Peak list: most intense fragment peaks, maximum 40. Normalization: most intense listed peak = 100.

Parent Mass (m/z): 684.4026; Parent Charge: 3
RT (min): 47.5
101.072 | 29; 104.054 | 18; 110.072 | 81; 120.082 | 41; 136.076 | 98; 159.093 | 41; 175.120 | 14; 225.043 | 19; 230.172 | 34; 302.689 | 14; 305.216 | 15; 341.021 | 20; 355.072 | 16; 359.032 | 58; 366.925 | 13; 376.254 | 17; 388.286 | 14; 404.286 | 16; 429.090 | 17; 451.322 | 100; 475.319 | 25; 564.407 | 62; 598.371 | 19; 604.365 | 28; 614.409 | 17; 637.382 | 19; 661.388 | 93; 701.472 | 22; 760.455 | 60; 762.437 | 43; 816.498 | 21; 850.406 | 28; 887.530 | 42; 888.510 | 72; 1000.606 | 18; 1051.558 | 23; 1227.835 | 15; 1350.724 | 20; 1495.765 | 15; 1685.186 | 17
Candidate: [+304.2071]-AVEGVQYIADHLK[+304.2071] (confidence 0.99)
Modifications: a TMTpro tag on the N-terminus and a TMTpro tag on K13; Formula: C81[13C]14H153N19[15N]4O26; Calculated monoisotopic mass: 2050.1708 Da; Precursor error: +7.4 ppm; Intensity explained: 62%; Bonds covered: 12 of 12; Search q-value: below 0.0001; Species: Mus musculus; Observed mass: 2050.186 Da; Residues the ladder does not order: none
Ions assigned:
451.322,y1
136.076,Y immonium
661.388,b4
110.072,H immonium
888.510,b6
564.407,y2
760.455,b5
887.530,y5
101.072,Q immonium
604.365,b3
475.319,b2
1051.558,b7
701.472,y3
816.498,y4
1350.724,b10
1000.606,y6
376.254,b1
305.216,cleaved tag

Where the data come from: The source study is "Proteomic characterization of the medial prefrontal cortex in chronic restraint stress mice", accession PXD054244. The sample comes from Mus musculus. Experimental condition: material: medial prefrontal cortex. Peptides were generated by digestion with trypsin. Mass spectrometer: Orbitrap Fusion Lumos.